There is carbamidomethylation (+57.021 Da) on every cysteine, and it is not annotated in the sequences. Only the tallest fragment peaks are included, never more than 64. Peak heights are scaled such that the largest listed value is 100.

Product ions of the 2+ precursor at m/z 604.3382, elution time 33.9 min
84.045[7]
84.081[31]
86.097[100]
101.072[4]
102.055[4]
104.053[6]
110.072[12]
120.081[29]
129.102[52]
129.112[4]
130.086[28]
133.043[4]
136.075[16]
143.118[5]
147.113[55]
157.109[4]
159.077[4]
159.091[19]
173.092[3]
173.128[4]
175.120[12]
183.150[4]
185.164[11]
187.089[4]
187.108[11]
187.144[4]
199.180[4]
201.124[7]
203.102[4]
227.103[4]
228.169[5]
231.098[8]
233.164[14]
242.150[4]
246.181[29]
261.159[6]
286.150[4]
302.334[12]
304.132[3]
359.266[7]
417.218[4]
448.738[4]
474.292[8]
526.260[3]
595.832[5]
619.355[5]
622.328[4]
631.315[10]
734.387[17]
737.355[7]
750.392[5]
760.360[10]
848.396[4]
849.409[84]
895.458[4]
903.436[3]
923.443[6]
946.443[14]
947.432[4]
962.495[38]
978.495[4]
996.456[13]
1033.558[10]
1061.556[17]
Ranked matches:
1) RFTTLDDIVK	99%
Modifications: none
Molecular formula: C54H90N14O17
Monoisotopic mass: 1206.6608 Da
Precursor mass error: +0.8 ppm
Bond coverage: 5 of 9
Protein match: Uncharacterized protein (QR46_0324, A0A132NZW6)
Protein positions: 32-41
Order not fixed by the main ion series: R1-L5
Marked peaks:
imm(K-NH3)	84.081
imm(L/I)	86.097
imm(F)	120.081
y(1)-H2O	129.102
a(1)	129.112
y(1)-NH3	130.086
y(1)	147.113
int(TT)	203.102
y(2)-H2O	228.169
y(2)	246.181
y(3)	359.266
y(4)	474.292
b(5)	619.355
b(6)	734.387
b(7)	849.409
b(8)	962.495
y(9)-H2O	1033.558
b(9)	1061.556

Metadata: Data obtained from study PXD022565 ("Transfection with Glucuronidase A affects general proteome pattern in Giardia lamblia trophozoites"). Sample: Giardia duodenalis assemblage B. Recorded for this sample: strain: WBC6; material: trophozoites; genotype: wild type (untransfected); medium: modified TYI-S-33. The protease here was trypsin. How were the spectra acquired? On Q Exactive HF, using HCD.